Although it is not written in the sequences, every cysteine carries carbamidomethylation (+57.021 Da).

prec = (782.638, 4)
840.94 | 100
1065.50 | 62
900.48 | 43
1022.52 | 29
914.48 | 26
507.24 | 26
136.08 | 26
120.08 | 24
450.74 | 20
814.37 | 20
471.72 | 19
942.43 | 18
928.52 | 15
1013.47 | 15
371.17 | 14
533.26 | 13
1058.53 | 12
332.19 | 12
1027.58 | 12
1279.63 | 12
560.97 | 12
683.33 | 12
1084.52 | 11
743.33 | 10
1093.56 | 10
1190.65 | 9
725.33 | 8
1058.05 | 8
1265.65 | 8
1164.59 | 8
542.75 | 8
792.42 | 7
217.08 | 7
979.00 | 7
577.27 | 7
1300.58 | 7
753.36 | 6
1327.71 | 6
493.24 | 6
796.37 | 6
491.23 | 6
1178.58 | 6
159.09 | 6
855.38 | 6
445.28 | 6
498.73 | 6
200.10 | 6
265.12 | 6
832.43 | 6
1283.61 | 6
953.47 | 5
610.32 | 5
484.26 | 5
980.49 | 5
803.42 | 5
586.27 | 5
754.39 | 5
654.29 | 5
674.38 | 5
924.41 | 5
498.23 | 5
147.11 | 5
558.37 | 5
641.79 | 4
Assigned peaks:
ion	m/z
y1 +K	147.11
y3 +GQ	332.19
y4 +I	445.28
y5 +L	558.37
y10	928.52
y11 +V	1027.58
y12 +Y	1190.65
y13 +H	1327.71
y16++ +GAQ	792.42
y17++ +P	840.94
y17+++	560.97
y18++ +F	914.48
y19++ +E	979.00
y20++ +S	1022.52
y21++ +A	1058.05
y22++ +A	1093.56
b6	743.33
b7 +A	814.37
b8 +Q	942.43
b8++	471.72
b9 +A	1013.47
b9++	507.24
b10 +A	1084.52
b10++	542.75
b11++ +S	586.27
b12 +E	1300.58
y17-NH3++	832.43
b6-H2O	725.33
b7-H2O	796.37
b8-H2O	924.41
b9-H2O++	498.23
b9-NH3++	498.73
b11-H2O++	577.27
b12-H2O++	641.79
int. AQ	200.10
int. SE	217.08
int. PGAQH	491.23
immonium F	120.08
immonium Y	136.08
First choice: ETFHDIAQAASEFPGAQHYVGGNAALIGQK, probability 99%
Share of listed intensity explained: 65% | Backbone bonds with an ion: 17 of 29 | Protein: ADP-dependent glucokinase (Adpgk, G3V784) | Protein positions: 137-166 | Organism: Rattus norvegicus | Precursor neutral mass: 3126.523 Da
Further peaks fit a co-eluting peptide: EYDLIVHQLATYPEVNNSIK/3 at m/z 782.74, with y6 674.38, y7 803.42, y8 900.48, y10 1164.59

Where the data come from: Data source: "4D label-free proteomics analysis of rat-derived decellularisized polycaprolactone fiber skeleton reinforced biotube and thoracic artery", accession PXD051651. The material is from Rattus norvegicus. Digestion enzyme: trypsin. Note that the data were acquired on Orbitrap Fusion with HCD fragmentation.